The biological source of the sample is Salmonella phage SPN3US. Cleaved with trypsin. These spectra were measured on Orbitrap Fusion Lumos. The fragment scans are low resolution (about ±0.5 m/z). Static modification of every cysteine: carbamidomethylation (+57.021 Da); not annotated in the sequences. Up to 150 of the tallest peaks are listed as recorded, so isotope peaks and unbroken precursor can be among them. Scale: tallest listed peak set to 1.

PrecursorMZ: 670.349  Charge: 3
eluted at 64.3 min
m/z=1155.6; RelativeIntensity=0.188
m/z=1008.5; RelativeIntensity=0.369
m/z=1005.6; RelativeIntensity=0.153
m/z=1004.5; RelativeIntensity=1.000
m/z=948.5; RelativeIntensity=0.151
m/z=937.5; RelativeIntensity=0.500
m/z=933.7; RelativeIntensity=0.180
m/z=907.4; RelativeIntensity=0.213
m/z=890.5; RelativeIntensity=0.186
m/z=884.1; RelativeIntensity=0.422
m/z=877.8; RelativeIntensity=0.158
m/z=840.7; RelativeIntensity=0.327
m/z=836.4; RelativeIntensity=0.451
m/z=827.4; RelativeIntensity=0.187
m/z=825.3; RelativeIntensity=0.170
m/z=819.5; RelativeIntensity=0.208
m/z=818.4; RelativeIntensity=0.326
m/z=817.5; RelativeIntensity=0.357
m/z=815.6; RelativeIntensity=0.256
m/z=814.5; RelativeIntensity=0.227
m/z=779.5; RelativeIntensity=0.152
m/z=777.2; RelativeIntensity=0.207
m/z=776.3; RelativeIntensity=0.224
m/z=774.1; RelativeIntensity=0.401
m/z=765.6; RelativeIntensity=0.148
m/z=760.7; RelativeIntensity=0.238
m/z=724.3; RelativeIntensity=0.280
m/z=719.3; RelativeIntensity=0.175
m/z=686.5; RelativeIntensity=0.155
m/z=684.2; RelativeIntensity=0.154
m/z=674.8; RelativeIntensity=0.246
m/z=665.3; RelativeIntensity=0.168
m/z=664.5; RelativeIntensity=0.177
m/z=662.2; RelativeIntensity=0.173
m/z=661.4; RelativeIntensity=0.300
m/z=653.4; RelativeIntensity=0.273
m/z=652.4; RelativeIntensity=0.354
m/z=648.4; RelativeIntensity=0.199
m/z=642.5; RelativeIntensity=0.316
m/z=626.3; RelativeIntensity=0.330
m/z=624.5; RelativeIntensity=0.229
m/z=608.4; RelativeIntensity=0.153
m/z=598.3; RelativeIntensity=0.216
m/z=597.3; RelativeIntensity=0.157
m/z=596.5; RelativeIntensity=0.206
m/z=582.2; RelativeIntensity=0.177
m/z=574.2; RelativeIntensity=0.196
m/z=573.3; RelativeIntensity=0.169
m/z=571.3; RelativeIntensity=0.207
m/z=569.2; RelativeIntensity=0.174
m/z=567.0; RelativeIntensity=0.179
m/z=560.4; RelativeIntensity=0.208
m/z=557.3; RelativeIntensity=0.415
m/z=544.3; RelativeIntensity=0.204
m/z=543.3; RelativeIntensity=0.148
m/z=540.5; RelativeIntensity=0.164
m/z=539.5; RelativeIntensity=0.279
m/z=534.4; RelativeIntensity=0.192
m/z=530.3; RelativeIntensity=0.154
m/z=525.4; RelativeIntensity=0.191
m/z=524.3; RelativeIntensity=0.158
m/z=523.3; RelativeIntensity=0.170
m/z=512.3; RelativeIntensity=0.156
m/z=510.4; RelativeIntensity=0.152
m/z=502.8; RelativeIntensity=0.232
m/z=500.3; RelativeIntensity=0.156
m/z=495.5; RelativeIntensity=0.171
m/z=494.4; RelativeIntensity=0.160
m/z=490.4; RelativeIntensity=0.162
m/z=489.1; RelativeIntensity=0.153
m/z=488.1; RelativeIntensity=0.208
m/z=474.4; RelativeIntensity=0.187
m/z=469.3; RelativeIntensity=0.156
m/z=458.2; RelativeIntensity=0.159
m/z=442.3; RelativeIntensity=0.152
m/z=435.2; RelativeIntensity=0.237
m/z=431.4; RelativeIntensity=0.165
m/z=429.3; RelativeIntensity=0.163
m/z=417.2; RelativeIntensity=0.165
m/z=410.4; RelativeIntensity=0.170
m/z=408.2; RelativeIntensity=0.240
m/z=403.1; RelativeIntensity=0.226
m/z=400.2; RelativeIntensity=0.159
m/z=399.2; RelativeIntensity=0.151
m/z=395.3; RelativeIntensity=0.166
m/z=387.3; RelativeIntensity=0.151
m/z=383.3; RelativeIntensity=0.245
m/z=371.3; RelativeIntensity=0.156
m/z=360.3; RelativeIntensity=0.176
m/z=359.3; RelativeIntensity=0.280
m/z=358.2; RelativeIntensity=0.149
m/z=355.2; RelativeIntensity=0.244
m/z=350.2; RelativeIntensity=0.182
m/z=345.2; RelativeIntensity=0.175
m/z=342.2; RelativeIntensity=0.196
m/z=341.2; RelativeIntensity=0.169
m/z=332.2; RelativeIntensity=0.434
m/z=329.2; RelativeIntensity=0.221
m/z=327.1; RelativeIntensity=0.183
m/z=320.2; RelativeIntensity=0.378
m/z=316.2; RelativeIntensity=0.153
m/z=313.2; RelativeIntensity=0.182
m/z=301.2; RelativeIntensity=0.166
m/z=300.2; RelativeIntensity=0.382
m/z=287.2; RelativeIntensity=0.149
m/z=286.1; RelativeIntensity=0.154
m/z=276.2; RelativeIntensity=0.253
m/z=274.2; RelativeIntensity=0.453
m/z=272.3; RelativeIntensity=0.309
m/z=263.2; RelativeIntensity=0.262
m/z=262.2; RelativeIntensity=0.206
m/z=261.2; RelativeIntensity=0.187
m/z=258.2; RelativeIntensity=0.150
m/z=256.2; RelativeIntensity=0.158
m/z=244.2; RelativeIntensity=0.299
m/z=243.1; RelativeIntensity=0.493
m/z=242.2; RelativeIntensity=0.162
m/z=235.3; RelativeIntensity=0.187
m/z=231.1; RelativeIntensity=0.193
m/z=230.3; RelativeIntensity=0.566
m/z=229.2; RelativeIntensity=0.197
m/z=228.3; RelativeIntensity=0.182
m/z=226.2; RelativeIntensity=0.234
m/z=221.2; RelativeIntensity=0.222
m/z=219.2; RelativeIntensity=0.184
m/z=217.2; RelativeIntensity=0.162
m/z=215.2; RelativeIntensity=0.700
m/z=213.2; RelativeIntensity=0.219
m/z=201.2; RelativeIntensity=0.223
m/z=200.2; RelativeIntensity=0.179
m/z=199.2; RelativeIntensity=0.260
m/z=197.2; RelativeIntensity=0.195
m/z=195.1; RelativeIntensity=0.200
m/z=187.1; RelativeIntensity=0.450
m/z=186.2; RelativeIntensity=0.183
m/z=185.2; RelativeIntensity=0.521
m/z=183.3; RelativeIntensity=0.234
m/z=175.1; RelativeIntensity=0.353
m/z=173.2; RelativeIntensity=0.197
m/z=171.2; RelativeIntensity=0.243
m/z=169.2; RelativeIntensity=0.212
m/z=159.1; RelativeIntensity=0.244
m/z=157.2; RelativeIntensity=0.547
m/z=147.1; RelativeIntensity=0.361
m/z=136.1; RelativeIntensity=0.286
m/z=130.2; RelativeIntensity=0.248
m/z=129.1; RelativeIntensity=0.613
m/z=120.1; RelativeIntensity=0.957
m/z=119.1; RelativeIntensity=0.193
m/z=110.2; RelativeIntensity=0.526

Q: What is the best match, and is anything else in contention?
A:
#1 LEGYVVTDKPFAEANLSR	0.99

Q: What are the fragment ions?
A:
mz,ion
1004.5,y(9)
120.1,imm F
215.2,a(2)
157.2,y(1)-H2O
243.1,b(2)
884.1,y(16)++
774.1,y(14)++
300.2,b(3)
175.1,y(1)
272.3,a(3)
661.4,b(6)
136.1,imm Y
502.8,y(9)++
624.5,y(11)++
907.4,y(8)
560.4,y(5)
262.2,y(2)
567.0,y(10)++
948.5,y(17)++